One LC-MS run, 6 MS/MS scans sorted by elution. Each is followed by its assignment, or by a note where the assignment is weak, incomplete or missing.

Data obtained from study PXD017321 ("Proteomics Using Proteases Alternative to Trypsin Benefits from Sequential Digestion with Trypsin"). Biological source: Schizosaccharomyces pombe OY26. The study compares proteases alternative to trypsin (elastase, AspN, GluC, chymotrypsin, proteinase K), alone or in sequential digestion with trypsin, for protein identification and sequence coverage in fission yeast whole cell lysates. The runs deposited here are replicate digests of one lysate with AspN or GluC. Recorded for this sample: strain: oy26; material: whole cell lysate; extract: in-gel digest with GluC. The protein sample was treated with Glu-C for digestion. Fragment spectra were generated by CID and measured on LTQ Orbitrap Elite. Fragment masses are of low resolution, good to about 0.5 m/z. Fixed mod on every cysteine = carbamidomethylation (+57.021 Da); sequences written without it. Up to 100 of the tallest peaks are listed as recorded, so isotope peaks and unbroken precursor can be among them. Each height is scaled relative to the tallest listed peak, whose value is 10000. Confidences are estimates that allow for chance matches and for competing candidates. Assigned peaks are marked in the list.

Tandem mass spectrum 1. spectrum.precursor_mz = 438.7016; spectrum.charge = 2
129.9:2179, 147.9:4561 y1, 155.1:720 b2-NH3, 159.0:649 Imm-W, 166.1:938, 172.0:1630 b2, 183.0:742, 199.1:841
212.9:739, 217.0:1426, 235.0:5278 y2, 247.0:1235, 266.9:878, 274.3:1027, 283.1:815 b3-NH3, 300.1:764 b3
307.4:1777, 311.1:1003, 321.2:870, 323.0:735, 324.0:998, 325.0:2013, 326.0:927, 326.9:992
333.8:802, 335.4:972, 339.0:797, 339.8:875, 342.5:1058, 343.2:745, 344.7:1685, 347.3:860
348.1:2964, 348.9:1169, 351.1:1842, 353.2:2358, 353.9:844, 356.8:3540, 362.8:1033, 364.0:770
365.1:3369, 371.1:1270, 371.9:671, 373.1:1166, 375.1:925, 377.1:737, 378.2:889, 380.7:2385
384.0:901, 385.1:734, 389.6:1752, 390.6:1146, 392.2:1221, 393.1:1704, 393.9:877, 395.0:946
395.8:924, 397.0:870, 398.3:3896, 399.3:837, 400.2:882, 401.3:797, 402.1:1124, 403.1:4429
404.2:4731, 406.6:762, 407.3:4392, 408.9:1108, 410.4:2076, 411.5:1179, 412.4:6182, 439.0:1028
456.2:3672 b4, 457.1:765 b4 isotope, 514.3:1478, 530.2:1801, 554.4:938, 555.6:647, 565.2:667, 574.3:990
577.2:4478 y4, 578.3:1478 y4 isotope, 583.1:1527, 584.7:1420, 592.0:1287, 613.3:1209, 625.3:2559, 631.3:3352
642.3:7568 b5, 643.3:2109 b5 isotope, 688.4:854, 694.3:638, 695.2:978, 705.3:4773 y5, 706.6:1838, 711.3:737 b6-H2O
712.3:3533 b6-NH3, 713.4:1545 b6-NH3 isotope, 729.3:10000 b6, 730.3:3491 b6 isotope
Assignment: GNQRWSE (0.90)

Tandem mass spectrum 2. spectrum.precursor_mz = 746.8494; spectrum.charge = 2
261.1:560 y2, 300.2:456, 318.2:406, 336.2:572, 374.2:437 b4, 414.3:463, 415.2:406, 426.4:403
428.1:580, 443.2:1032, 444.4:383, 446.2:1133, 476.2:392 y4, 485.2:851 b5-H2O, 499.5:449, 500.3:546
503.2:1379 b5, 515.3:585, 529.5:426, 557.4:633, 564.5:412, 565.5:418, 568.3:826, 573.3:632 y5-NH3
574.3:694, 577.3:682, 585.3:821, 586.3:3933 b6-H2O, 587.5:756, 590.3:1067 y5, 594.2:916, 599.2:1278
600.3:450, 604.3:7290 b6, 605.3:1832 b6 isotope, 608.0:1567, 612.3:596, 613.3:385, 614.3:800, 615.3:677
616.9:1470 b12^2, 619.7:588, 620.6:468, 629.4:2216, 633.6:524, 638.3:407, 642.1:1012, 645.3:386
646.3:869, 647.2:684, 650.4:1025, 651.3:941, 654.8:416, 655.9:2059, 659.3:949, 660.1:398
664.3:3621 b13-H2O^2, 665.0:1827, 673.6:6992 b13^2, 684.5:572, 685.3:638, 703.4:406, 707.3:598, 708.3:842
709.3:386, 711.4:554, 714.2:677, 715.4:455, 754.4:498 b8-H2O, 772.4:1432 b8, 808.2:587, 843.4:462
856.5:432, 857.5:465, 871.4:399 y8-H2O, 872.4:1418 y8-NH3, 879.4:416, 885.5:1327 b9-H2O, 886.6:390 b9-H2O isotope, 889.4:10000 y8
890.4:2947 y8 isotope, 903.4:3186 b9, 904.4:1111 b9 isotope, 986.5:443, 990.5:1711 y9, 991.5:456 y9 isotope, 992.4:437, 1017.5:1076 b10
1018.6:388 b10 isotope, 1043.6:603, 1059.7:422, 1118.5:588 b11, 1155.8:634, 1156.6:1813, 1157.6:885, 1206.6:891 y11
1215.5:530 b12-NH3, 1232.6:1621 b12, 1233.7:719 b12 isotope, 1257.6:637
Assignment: SAKSETPAMNTNIE (0.99)

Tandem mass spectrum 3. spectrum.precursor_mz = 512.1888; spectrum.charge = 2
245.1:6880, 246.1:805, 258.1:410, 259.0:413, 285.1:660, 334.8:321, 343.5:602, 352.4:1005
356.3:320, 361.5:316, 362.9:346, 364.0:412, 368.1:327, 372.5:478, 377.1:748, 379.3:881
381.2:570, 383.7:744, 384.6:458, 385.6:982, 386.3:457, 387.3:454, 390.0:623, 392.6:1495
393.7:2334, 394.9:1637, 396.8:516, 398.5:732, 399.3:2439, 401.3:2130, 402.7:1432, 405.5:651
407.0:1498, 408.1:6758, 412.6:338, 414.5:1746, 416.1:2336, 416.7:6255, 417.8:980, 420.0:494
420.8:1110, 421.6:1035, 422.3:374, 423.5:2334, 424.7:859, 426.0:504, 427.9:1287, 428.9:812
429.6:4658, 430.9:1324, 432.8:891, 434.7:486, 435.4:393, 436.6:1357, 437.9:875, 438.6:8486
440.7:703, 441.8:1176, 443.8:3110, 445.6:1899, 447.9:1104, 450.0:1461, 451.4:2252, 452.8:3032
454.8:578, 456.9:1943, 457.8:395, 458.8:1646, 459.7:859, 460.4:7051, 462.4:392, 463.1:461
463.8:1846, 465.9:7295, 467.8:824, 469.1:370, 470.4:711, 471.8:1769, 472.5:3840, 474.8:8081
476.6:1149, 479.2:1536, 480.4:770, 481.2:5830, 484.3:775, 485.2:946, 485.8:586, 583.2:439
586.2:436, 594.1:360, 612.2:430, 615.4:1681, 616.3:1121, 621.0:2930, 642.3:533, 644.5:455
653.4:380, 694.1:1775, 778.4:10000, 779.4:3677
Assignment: unidentified

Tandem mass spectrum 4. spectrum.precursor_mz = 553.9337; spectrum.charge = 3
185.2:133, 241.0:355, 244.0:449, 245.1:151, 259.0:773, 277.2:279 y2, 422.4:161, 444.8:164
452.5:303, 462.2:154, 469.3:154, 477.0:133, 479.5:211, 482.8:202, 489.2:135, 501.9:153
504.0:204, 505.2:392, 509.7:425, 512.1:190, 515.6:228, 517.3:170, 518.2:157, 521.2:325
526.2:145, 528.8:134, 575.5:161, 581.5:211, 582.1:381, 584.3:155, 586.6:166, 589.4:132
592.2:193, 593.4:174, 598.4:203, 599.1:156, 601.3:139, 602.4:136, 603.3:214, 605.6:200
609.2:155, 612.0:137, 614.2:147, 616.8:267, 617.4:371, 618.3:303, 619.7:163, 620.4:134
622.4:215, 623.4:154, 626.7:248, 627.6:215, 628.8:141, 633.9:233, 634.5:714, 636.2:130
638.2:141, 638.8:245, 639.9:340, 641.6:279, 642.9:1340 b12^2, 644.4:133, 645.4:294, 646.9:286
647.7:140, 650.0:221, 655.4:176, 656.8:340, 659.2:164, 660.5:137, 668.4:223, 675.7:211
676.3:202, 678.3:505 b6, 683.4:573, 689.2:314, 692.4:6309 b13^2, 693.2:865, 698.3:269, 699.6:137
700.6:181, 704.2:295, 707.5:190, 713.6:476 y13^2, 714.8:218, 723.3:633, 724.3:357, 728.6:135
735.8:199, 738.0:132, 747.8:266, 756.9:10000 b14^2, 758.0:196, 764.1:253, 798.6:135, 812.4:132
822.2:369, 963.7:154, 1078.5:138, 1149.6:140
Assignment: SFAEDKLGHADLVEE (0.95)

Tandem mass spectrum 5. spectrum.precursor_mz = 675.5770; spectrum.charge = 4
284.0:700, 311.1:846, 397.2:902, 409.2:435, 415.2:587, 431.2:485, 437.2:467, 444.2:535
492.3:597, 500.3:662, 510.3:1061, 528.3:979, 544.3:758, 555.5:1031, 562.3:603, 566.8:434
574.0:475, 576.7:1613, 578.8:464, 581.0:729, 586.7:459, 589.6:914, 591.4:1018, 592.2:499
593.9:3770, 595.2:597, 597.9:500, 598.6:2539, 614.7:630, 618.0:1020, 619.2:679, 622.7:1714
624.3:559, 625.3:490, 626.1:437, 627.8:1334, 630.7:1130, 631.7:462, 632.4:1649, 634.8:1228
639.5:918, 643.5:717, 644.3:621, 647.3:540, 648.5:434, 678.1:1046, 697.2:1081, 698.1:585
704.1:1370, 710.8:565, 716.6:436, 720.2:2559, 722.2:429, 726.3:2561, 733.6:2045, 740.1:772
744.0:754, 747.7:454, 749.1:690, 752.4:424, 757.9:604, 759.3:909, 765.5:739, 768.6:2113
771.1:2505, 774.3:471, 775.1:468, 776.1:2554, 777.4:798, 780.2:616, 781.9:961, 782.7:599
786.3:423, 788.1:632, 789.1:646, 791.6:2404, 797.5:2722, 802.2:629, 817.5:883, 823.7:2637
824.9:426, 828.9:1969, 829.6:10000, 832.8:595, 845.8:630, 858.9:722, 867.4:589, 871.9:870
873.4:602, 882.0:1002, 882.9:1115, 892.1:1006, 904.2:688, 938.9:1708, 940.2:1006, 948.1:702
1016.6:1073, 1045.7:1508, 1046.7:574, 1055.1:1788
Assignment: no confident match

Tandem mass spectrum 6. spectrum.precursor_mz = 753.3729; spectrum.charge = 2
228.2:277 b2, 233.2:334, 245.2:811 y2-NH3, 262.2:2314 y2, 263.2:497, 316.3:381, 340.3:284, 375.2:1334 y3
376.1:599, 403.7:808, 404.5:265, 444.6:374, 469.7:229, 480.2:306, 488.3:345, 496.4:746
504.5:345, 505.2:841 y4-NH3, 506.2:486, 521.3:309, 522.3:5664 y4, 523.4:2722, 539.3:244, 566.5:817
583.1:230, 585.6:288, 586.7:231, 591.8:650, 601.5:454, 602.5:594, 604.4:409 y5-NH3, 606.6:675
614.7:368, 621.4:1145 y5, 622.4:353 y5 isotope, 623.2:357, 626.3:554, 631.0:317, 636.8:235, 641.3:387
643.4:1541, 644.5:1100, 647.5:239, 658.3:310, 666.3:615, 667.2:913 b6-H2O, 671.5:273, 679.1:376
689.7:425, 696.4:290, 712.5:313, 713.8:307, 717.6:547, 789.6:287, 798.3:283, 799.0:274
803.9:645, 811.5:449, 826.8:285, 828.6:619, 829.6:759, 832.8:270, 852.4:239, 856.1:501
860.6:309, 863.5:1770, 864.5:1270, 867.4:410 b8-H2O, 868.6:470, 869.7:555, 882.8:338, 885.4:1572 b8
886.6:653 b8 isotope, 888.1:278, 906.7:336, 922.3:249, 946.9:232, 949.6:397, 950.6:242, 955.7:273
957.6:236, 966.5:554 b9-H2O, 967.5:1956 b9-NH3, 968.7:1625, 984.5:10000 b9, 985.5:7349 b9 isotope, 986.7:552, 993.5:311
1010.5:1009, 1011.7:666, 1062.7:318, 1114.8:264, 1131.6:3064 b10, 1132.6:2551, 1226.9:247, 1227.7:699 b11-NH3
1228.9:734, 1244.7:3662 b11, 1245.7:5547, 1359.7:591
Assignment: LNEEQASLVFLEN (0.90)